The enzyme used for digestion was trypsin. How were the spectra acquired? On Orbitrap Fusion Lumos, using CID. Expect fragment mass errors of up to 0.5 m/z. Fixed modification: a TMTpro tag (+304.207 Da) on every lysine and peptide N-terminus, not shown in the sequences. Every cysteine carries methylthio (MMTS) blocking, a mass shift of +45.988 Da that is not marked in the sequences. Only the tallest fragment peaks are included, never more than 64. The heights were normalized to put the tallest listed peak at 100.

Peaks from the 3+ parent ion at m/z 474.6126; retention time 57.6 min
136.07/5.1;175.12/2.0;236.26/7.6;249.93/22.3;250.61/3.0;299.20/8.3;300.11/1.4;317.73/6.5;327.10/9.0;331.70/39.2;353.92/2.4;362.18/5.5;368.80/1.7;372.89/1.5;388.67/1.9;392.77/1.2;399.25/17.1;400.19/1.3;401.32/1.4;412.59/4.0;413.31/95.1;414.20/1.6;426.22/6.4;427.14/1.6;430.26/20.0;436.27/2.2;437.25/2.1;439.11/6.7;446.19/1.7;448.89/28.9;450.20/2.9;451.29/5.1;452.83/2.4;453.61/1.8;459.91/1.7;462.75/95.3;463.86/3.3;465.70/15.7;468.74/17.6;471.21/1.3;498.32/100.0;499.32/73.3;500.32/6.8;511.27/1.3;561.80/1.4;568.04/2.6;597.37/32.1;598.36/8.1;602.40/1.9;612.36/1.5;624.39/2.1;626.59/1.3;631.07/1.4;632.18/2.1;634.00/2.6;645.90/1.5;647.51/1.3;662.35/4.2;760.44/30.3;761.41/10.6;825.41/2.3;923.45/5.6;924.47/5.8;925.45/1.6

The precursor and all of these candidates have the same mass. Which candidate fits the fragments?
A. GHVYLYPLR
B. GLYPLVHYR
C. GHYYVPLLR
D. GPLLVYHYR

The answer is GHYYVPLLR, option C. Number of matched b and y ions: 13 for A, 4 for B, 19 for C and 5 for D.

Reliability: very strong, 99%
Marked peaks: 136.07 (Y immonium), 175.12 (y(1)+), 249.93 (y(4)++), 299.20 (y(5)++), 331.70 (b(3)++), 362.18 (b(1)+), 413.31 (b(4)++), 462.75 (b(5)++ or y(7)++), 468.74 (prec-H2O+++), 498.32 (y(4)+), 597.37 (y(5)+), 598.36 (y(5)+ isotope), 624.39 (b(8)++), 662.35 (b(3)+), 760.44 (y(6)+), 761.41 (y(6)+ isotope), 825.41 (b(4)+), 923.45 (y(7)+), 924.47 (b(5)+), 925.45 (b(5)+ isotope)